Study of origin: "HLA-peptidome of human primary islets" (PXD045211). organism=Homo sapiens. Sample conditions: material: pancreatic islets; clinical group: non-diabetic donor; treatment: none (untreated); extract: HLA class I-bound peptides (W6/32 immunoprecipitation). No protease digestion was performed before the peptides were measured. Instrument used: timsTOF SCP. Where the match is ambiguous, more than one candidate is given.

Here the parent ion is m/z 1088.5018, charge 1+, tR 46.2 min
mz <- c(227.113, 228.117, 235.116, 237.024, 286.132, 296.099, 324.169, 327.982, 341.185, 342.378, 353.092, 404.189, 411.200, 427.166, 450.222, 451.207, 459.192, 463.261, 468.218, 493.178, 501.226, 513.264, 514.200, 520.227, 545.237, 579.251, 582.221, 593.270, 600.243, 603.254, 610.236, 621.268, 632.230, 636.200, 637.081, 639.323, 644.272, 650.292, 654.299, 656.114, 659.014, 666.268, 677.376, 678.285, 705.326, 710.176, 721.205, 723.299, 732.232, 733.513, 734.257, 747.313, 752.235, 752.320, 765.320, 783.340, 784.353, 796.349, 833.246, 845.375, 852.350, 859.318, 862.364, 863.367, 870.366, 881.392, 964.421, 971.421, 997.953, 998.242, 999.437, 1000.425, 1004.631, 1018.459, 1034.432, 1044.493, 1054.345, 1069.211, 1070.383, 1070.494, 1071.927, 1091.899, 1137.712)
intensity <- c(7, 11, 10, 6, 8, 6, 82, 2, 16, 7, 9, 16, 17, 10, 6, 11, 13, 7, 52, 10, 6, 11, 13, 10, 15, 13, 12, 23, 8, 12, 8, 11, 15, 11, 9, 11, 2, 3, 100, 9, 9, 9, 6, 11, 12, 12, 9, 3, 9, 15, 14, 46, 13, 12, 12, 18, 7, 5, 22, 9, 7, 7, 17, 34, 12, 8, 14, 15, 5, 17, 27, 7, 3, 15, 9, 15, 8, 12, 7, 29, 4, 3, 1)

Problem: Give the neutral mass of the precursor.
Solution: That works out to 1087.495 Da: (m/z − 1.00728) × 1.

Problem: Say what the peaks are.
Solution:
227.113 y2 +HA
324.169 y3 +P
411.200 y4 +S
468.218 y5 +G
654.299 y6 +W
783.340 y7 +E
870.366 y8 +S
621.268 b5
678.285 b6 +G
765.320 b7 +S
862.364 b8 +P
999.437 b9 +H
852.350 y8-H2O
603.254 b5-H2O
747.313 b7-H2O
593.270 a5
650.292 a6
235.116 PH internal
784.353 y7 iso1
1000.425 b9 iso1

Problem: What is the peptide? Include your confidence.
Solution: AFSEWGSPHA (99%)

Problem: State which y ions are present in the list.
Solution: y2, y3, y4, y5, y6, y7 and y8.